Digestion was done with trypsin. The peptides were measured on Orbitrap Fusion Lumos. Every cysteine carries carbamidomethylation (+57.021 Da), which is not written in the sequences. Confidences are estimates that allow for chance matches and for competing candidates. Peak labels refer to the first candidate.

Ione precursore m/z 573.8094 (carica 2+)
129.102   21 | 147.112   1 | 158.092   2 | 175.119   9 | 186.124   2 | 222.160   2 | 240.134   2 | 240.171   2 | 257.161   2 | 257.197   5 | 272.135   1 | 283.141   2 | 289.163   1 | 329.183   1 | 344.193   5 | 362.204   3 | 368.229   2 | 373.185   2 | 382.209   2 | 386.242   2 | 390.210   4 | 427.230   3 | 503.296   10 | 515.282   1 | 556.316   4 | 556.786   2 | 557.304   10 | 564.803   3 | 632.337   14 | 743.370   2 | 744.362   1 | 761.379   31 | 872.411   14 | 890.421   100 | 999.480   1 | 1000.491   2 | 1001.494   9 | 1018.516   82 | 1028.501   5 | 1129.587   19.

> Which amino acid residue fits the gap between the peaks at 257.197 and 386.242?
Subtraction gives 129.045, which matches the residue mass of glutamate (E) (129.043).

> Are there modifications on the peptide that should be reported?
No modifications to list.

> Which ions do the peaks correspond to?
- y1+ +R, 175.119
- y2+ +N, 289.163
- y3+ +T, 390.210
- y4+ +L, 503.296
- y5+ +E, 632.337
- y6+ +E, 761.379
- y7+ +E, 890.421
- y8+ +K, 1018.516
- b2+ +KK, 257.197
- b3+ +E, 386.242
- b4+ +E, 515.282
- y1-NH3+, 158.092
- y2-NH3+, 272.135
- y3-NH3+, 373.185
- y6-H2O+, 743.370
- y7-H2O+, 872.411
- y8-NH3+, 1001.494
- b2-NH3+, 240.171
- b3-H2O+, 368.229
- parent-H2O++, 564.803
- internal LTN, 329.183

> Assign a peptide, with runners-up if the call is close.
KKEEELTNR (very strong, 99%)

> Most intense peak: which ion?
The identity of the m/z 890.421 peak is y7+: the last 7 residues (EEELTNR), charge 1+.

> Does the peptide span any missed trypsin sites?
2, after K1 and K2.